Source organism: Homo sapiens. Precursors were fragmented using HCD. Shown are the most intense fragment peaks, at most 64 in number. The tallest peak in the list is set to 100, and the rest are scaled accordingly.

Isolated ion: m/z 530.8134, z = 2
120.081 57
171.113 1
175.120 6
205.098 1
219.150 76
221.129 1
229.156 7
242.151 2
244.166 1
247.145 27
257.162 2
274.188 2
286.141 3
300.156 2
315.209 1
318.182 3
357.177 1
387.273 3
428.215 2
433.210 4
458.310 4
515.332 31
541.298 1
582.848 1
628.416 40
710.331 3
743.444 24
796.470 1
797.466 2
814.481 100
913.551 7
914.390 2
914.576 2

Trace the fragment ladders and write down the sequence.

The precursor m/z of 530.8134 at charge 2+ translates to a neutral mass of 1059.612 Da.

y series, read from the C-terminus, beginning at water plus a proton (19.018):
y1 175.120: +156.102 = R
y2 274.188: +99.068 = V
y3 387.273: +113.085 = L/I
y4 458.310: +71.037 = A
y5 515.332: +57.022 = G
y6 628.416: +113.084 = L/I
y7 743.444: +115.028 = D
y8 814.481: +71.037 = A
y9 913.551: +99.070 = V
Step from the final y ion to the whole peptide (MH+): 147.07 = F

Start at 1.007 (a proton) and follow the b series from the N-terminus:
b2 247.145: +246.138 = perhaps F + V (order unknown)
b3 318.182: +71.037 = A
b4 433.210: +115.028 = D

The peptide comes out as FVADLGAIVR, calculated mass 1059.608 Da. Telling L from I takes more than these masses.

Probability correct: 99%
What each peak is: imm. F 120.081, internal-VA 171.113, y1 175.120, a2 219.150, internal-LGA 242.151, b2 247.145, y2-NH3 257.162, y2 274.188, internal-VAD 286.141, internal-ADL 300.156, b3 318.182, internal-ADLG 357.177, y3 387.273, b4 433.210, y4 458.310, y5 515.332, y6 628.416, y7 743.444, y8-H2O 796.470, y8 814.481, y9 913.551